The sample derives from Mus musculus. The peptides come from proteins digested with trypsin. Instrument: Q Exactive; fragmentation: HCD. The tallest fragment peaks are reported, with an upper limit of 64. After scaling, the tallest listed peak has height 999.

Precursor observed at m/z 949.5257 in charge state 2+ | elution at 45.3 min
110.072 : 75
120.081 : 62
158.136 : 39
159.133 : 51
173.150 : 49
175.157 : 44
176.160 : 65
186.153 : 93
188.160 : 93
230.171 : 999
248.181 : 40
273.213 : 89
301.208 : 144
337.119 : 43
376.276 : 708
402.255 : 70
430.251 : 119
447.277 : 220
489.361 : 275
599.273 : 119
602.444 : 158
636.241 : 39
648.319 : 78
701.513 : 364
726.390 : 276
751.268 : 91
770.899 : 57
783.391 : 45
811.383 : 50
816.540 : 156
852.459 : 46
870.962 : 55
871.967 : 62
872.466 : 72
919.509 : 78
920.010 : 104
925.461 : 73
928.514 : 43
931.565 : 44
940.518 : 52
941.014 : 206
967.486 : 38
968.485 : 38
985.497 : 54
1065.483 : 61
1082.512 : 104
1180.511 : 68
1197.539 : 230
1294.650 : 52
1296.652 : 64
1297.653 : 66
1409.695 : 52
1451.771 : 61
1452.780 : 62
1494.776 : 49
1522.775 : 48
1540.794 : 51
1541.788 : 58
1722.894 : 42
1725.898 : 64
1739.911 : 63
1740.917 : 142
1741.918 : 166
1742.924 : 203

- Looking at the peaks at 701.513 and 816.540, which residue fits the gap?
  The difference is 115.027, which corresponds to aspartate (D), residue mass 115.027.

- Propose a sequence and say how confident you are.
  1) [+229.1629]-AEW[+31.9898]YRDDVLLK[+229.1629] - fairly high, 90%

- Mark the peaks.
  230.171 (cleaved tag) | 273.213 (a1) | 301.208 (b1) | 376.276 (y1) | 402.255 (a2) | 430.251 (b2) | 489.361 (y2) | 599.273 (b7++) | 602.444 (y3) | 648.319 (b3) | 701.513 (y4) | 726.390 (y9-NH3++) | 783.391 (a4) | 811.383 (b4) | 816.540 (y5) | 931.565 (y6) | 940.518 (prec-H2O++) | 941.014 (prec-NH3++) | 967.486 (b5) | 968.485 (b5 13C) | 1065.483 (b6-NH3) | 1082.512 (b6) | 1180.511 (b7-NH3) | 1197.539 (b7) | 1409.695 (b9) | 1451.771 (y9-NH3) | 1452.780 (y9-NH3 13C) | 1494.776 (a10) | 1522.775 (b10)

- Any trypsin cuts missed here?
  Missed cleavage count: 1; located after R5.

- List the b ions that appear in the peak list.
  b1, b2, b3, b4, b5, b6, b7, b9 and b10.

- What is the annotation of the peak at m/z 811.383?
  The peak at m/z 811.383 belongs to b4, i.e. the first 4 residues (AEWY), charge 1+.